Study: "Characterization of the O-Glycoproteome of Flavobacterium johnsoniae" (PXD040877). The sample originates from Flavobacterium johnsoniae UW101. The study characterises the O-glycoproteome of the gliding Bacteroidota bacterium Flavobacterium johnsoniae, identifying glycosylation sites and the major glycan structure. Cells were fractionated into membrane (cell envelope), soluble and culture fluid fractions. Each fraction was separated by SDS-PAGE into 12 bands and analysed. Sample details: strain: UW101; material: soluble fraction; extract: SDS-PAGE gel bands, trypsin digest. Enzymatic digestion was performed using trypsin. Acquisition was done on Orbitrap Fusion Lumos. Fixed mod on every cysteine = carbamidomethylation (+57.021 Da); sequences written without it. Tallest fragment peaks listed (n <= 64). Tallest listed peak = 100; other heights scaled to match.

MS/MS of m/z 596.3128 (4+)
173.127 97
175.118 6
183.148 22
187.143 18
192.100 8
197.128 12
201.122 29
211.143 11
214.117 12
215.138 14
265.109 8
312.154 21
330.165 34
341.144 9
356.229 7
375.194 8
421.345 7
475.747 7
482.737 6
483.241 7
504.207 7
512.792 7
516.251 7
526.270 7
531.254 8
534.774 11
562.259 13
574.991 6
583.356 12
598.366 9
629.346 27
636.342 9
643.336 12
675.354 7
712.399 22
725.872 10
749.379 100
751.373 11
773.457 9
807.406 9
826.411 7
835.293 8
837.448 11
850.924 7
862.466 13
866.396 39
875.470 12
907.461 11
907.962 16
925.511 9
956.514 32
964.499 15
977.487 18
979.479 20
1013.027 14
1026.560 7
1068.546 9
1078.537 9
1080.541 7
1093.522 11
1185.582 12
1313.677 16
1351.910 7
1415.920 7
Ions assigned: [(583.36, "y5+"), (712.40, "y6+"), (956.51, "y8+"), (1185.58, "y10+"), (1313.68, "y11+"), (725.87, "y12++"), (807.41, "y13++"), (850.92, "y14++"), (907.46, "y15++"), (675.35, "y17+++"), (201.12, "b2+"), (173.13, "a2+"), (516.25, "int. SYHK"), (907.96, "y15++ 13C")]
Candidate: TVASPLLSYHKNDPFEVSHIK, confident, 99%
PTMs: none
Elemental formula: C109H168N28O32
Calculated mass: 2381.2379 Da
Precursor error: -6.6 ppm
Intensity explained: 30%
Taxon: Flavobacterium johnsoniae
Order not shown by the fragments: T1-V2, A3-S4, P5-L6, N12-D13, P14-F15, V17-K21
Probable co-eluting peptide: VNIDDNALYR (2+), giving y1+ 175.12, b2+ 214.12, y5+ 636.34, y6+ 751.37, y7+ 866.40, y8+ 979.48, y9+ 1093.52